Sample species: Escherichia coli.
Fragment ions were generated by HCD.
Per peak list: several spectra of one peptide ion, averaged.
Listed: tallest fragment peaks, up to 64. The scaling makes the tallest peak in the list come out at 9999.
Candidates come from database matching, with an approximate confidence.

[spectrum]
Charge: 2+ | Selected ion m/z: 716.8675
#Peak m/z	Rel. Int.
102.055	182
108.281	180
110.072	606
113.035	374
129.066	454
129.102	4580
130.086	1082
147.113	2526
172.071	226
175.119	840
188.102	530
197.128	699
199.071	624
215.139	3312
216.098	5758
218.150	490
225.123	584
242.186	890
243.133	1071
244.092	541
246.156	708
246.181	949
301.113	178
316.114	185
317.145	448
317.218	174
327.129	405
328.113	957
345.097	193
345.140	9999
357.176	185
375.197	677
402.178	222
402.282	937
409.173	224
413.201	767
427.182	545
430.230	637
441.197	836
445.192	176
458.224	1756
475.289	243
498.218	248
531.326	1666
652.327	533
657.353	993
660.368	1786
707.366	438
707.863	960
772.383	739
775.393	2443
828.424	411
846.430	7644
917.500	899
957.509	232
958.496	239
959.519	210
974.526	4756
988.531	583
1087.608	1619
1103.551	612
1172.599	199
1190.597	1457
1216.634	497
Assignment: TN(+0.98)ELKADEERVK [99%]
Modified residues: deamidation on N2 | Molecular formula: C59H101N17O24 | Intensity explained: 53% | Source protein: Trigger factor (tig, P0A850) | Protein positions: 357-368 | Order taken from the database: T1-E3
Peaks accounted for:
* 102.055 = immonium E
* 129.102 = y1-H2O
* 130.086 = y1-NH3
* 147.113 = y1
* 199.071 = b2-H2O
* 215.139 = int EL-CO
* 225.123 = int EL-H2O
* 242.186 = int LK
* 243.133 = int EL
* 246.181 = y2
* 316.114 = int ADE
* 328.113 = b3-H2O
* 402.282 = y3
* 441.197 = b4-H2O
* 531.326 = y4
* 660.368 = y5
* 707.863 = precursor-H2O++
* 775.393 = y6
* 828.424 = y7-H2O
* 846.430 = y7
* 974.526 = y8
* 1087.608 = y9